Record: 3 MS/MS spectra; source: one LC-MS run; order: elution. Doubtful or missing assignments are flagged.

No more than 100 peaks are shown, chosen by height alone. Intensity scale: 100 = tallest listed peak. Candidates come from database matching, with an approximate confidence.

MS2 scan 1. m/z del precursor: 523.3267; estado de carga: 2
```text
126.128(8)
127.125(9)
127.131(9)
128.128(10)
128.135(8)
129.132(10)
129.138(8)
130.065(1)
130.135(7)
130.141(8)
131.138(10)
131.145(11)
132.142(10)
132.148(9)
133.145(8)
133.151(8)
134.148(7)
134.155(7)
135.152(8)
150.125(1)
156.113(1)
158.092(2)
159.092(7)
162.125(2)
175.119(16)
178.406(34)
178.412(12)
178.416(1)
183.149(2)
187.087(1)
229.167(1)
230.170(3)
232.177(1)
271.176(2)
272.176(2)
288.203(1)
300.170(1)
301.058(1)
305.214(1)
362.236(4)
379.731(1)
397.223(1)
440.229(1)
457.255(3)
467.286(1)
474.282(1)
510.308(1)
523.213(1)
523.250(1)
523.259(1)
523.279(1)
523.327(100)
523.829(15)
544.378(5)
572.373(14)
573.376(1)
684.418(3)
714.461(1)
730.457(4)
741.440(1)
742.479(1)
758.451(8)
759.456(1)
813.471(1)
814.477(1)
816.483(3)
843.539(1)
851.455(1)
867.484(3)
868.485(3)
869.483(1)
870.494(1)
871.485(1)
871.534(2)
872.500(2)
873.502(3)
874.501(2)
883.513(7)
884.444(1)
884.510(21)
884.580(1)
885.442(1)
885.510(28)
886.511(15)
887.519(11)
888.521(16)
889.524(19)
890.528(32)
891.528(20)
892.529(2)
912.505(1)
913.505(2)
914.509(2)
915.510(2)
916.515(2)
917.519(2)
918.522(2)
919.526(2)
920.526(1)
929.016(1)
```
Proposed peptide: not identified

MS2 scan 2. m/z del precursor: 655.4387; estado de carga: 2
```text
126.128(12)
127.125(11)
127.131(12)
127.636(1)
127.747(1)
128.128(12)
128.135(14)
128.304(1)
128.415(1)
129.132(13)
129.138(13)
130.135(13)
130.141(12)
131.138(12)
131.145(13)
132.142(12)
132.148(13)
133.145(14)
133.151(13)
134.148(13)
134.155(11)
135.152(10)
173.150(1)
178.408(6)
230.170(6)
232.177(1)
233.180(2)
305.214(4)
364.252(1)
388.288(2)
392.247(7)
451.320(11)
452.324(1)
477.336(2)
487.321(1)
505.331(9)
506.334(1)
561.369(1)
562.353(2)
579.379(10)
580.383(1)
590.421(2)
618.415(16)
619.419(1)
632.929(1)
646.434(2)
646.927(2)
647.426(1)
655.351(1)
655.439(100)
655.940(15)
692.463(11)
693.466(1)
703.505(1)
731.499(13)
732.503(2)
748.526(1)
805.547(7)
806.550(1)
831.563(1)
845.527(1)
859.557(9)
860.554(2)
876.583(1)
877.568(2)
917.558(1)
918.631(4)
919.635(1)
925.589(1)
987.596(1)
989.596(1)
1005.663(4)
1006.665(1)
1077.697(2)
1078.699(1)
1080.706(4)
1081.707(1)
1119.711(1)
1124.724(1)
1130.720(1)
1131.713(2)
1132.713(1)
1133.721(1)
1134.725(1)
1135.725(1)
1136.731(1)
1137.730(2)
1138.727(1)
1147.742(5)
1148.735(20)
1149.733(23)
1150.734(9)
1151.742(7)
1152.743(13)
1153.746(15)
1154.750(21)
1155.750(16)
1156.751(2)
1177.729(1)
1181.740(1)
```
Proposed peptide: (tmtpro)-SLGLAIK(tmtpro)
Probability: 0.35
What each peak is:
  655.439 parent++
  618.415 y3-NH3+
  655.940 parent++ isotope
  133.145 reporter ion
  128.135 reporter ion
  129.138 reporter ion
  133.151 reporter ion
  130.135 reporter ion
  731.499 y4-NH3+
  129.132 reporter ion
  134.148 reporter ion
  132.148 reporter ion
  131.145 reporter ion
  131.138 reporter ion
  126.128 reporter ion
  132.142 reporter ion
  128.128 reporter ion
  127.131 reporter ion
  130.141 reporter ion
  127.125 reporter ion
  134.155 reporter ion
  451.320 y1+
  135.152 reporter ion
  859.557 b6+
  505.331 b2+
  392.247 b1+
  805.547 y5+
  918.631 y6+
  305.214 intact tag
  562.353 b3+
  477.336 a2+
  860.554 b6+ isotope
  646.434 parent-H2O++
  732.503 y4-NH3+ isotope
  646.927 parent-NH3++
  748.526 y4+
  619.419 y3-NH3+ isotope
  487.321 b2-H2O+
  831.563 a6+
  806.550 y5+ isotope
  364.252 a1+
  919.635 y6+ isotope
  452.324 y1+ isotope
  506.334 b2+ isotope
  647.426 parent-NH3++ isotope

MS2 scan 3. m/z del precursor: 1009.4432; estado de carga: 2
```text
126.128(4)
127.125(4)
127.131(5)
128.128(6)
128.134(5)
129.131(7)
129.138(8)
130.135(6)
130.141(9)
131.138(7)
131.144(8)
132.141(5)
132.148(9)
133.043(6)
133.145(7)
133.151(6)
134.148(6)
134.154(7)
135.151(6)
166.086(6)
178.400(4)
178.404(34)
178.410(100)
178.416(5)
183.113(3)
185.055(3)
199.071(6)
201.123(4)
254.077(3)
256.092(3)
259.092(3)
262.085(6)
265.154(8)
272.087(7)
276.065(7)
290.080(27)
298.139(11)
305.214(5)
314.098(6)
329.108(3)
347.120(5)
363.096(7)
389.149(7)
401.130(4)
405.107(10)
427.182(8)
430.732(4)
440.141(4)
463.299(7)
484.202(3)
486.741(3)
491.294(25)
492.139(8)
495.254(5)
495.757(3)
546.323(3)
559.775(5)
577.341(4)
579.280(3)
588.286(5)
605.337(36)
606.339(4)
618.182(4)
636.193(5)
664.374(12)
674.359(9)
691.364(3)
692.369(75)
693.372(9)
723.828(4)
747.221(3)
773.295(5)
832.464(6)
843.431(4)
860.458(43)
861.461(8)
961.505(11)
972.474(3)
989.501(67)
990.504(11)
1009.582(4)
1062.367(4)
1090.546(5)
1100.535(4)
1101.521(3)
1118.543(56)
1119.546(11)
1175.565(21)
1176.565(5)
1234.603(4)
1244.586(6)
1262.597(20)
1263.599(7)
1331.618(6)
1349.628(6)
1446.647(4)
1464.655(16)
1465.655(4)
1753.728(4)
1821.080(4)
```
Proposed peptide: none found

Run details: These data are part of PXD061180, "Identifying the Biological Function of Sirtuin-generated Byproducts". The sample derives from Homo sapiens. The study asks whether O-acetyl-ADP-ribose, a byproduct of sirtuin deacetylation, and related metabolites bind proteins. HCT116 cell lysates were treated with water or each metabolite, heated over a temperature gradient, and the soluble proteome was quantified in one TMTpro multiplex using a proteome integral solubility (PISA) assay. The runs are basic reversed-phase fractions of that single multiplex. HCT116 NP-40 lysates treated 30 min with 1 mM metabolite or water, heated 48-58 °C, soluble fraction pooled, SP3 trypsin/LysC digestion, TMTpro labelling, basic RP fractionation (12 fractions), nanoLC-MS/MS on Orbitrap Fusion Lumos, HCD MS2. Sample conditions: strain: HCT116; material: cell lysate; extract: soluble fraction after 48-58 °C heat gradient; multiplexed treatments: water control, O-acetyl-ADP-ribose, ADP-ribose, nicotinamide, NAD, AMP (1 mM each). The peptides come from proteins digested with trypsin. The instrument was Orbitrap Fusion Lumos, and the fragmentation method was HCD.